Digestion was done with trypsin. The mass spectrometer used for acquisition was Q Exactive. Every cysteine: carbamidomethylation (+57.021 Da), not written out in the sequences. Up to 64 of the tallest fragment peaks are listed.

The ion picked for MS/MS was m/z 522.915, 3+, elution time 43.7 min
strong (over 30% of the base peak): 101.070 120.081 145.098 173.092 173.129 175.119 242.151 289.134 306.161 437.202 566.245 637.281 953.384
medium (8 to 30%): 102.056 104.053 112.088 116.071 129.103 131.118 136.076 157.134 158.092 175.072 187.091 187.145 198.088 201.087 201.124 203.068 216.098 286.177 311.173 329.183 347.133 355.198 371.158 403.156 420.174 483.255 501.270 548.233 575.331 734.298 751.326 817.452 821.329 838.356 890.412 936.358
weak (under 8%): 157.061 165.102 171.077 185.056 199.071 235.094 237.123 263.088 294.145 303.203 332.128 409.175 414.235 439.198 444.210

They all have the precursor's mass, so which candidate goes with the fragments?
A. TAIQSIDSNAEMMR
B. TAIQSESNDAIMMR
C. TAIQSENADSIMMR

Answer A: TAIQSIDSNAEMMR. b and y ion matches: 12 for A, 7 for B and 7 for C.

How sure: secure, 99%
Explained peaks: imm. Q 101.070 | imm. E 102.056 | imm. M 104.053 | imm. R-NH3 112.088 | a2 145.098 | y1-NH3 158.092 | b2 173.092 | int SI-CO 173.129 | int DS-CO 175.072 | y1 175.119 | int DS-H2O 185.056 | int QS-H2O 198.088 | int AE 201.087 | int SI 201.124 | int DS 203.068 | int QS 216.098 | int MM-CO 235.094 | int IQ 242.151 | int MM 263.088 | b3 286.177 | y2-NH3 289.134 | y2 306.161 | int IQS-H2O 311.173 | int IQS 329.183 | int AEM 332.128 | b4 414.235 | y3-NH3 420.174 | y3 437.202 | int QSID 444.210 | b5-H2O 483.255 | b5 501.270 | y4-H2O 548.233 | y4 566.245 | y5 637.281 | y6-NH3 734.298 | y6 751.326 | y7-NH3 821.329 | y7 838.356 | y8-NH3 936.358 | y8 953.384